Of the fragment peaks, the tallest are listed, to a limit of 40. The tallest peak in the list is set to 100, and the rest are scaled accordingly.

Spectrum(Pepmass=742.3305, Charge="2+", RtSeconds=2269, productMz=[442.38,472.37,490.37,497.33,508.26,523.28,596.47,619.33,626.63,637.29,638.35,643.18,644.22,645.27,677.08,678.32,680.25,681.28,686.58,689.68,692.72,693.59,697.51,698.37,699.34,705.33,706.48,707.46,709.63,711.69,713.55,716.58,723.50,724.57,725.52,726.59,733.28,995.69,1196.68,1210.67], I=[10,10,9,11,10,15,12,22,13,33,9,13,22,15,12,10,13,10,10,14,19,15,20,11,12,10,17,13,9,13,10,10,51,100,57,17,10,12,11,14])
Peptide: LC[Carbamidomethyl]NTGDNSVC[Propionamide]TTK
Confidence: 0.35
Peaks accounted for:
ion	m/z
b4-NH3	472.37
y4	523.28
y6	709.63
precursor-H2O(2+)	733.28
y9	995.69
y11	1210.67

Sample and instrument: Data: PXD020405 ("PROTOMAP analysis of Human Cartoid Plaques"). Sample: Homo sapiens. enzyme=trypsin. Fragmentation | CID. Low-resolution MS/MS; allow 0.5 m/z on fragment masses.